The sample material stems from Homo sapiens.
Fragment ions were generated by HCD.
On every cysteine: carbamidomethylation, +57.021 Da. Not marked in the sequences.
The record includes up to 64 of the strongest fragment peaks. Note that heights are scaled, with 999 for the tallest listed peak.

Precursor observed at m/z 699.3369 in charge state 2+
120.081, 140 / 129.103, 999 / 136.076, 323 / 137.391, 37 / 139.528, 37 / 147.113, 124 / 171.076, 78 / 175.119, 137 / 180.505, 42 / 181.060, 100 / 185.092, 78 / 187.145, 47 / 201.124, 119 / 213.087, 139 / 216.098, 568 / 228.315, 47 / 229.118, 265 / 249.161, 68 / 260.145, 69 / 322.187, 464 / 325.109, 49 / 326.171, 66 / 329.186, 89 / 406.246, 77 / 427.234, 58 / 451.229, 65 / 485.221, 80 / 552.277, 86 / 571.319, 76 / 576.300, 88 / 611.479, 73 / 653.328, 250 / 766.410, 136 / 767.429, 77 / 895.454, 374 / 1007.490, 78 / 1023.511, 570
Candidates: {"DMKQELTTEFR": "99%"}
Modified residues: none | Monoisotopic mass: 1396.6657 Da | Precursor mass error: -4.6 ppm | Intensity explained: 37% | Protein: Interferon epsilon (IFNE, Q86WN2) | Location: 195-205 | Species: Homo sapiens | Residues the ladder does not order: D1-K3
Ions assigned:
120.081, 140 Imm-F / 129.103, 999 ? / 136.076, 323 ? / 137.391, 37 ? / 139.528, 37 ? / 147.113, 124 ? / 171.076, 78 ? / 175.119, 137 y1 / 180.505, 42 ? / 181.060, 100 ? / 185.092, 78 ? / 187.145, 47 ? / 201.124, 119 ? / 213.087, 139 ? / 216.098, 568 ? / 228.315, 47 ? / 229.118, 265 ? / 249.161, 68 ? / 260.145, 69 ? / 322.187, 464 y2 / 325.109, 49 ? / 326.171, 66 ? / 329.186, 89 ? / 406.246, 77 ? / 427.234, 58 ? / 451.229, 65 y3 / 485.221, 80 b4-H2O / 552.277, 86 y4 / 571.319, 76 ? / 576.300, 88 ? / 611.479, 73 ? / 653.328, 250 y5 / 766.410, 136 y6 / 767.429, 77 ? / 895.454, 374 y7 / 1007.490, 78 ? / 1023.511, 570 y8